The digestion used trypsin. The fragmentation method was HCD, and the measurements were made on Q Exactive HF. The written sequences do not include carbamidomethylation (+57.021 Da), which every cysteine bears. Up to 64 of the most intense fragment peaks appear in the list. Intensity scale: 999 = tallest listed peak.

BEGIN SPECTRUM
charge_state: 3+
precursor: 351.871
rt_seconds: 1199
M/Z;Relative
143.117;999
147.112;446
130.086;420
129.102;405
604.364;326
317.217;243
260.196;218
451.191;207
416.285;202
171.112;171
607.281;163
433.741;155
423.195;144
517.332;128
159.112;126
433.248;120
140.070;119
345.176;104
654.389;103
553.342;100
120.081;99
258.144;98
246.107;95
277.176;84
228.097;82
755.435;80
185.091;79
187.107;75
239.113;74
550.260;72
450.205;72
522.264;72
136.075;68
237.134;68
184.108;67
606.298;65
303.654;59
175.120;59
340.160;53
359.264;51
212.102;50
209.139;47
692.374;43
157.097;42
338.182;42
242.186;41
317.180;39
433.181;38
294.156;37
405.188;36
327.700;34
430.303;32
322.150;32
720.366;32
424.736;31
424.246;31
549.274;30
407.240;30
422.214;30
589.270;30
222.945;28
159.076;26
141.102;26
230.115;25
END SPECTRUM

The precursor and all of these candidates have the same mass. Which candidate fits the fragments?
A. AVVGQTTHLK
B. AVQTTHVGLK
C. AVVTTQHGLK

B, which is AVQTTHVGLK. Count the b and y ions that match: 3 for A, 11 for B and 5 for C.

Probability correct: 0.99
Fragment ions: 143.117 = a2+ | 147.112 = y1+ | 130.086 = y1-NH3+ | 129.102 = y1-H2O+ | 317.217 = y3+ | 260.196 = y2+ | 416.285 = y4+ | 171.112 = b2+ | 433.741 = y8-NH3++ | 159.112 = y3++ | 433.248 = y8-H2O++ | 654.389 = y6+ | 553.342 = y5+ | 277.176 = y5++ | 755.435 = y7+ | 239.113 = TH internal | 237.134 = HV internal | 340.160 = TTH internal | 212.102 = QT-H2O internal | 209.139 = HV-CO internal | 157.097 = VG internal | 338.182 = THV internal | 242.186 = y2-H2O+ | 294.156 = HVG internal | 327.700 = y6++ | 322.150 = TTH-H2O internal | 720.366 = b7-NH3+ | 407.240 = HVGL internal | 230.115 = QT internal